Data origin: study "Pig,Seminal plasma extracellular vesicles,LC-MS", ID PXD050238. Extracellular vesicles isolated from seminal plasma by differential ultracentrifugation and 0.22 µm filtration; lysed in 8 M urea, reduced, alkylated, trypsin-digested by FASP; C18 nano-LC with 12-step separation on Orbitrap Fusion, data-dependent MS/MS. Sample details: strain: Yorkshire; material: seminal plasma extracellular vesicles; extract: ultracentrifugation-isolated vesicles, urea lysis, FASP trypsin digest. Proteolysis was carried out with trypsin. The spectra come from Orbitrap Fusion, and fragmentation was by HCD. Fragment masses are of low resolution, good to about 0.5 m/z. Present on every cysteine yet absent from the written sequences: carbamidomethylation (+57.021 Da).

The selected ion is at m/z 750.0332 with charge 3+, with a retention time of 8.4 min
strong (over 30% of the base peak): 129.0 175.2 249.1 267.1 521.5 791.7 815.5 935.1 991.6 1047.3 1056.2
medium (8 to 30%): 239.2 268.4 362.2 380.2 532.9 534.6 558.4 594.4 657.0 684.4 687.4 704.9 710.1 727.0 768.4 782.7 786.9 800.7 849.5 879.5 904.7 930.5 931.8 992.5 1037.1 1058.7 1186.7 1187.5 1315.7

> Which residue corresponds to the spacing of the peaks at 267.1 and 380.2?
The residue mass of leucine or isoleucine (L/I) is 113.1, which matches the gap of 113.1.

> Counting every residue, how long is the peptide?
Its length is 18 residues.

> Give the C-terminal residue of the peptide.
Arginine, written R.

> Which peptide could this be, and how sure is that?
HELTADEHEKQDKEVFHR
Confidence: firm, 99%

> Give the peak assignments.
y1 175.2
a2 239.2
b2-H2O 249.1
b2 267.1
b3-H2O 362.2
b3 380.2
b13^3 521.5
y4 558.4
y5 687.4
y11^2 727.0
a7 768.4
y12^2 791.7
y6 815.5
y7 930.5
y15^2 935.1
y16^2 991.6
y17-H2O^2 1047.3
y17^2 1056.2
y8 1058.7
y9 1186.7
y9+i 1187.5
y10 1315.7

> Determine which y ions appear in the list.
y1, y4, y5, y6, y7, y8, y9, y10, y11, y12, y15, y16 and y17.

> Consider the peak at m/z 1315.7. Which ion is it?
m/z 1315.7 is y10: the last 10 residues (EKQDKEVFHR), charge 1+.

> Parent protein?
Sodium/hydrogen exchanger (A0A8D1SME1), residues 638 to 655; it is shared, with other genes numbering 9.